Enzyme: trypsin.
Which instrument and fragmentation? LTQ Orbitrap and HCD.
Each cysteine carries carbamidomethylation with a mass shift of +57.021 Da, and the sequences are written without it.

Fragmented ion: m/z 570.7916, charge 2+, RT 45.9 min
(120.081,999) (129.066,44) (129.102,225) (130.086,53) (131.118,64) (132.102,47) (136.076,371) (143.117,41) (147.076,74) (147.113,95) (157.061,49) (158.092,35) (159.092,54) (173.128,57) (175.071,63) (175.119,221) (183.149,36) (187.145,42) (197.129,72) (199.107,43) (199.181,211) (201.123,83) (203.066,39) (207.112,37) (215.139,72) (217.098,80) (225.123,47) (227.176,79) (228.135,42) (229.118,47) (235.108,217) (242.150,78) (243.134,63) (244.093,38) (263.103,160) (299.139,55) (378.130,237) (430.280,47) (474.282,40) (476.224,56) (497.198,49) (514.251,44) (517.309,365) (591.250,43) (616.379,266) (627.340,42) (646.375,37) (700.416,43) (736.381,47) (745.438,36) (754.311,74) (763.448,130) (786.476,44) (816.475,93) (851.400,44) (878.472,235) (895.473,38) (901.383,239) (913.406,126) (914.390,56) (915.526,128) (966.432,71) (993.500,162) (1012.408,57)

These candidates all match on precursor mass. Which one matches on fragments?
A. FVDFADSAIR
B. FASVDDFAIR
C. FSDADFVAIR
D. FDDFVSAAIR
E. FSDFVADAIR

Answer: D, FDDFVSAAIR. The number of matched b and y ions is 2 for A, 2 for B, 3 for C, 9 for D and 4 for E.

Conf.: near certain
Peak annotations: {"y1": 175.119, "y4": 430.280, "y5": 517.309, "y6": 616.379, "y7": 763.448, "y8": 878.472, "y9": 993.500, "b2": 263.103, "b3": 378.130, "y1-17": 158.092, "y7-18": 745.438, "a2": 235.108, "imm F": 120.081}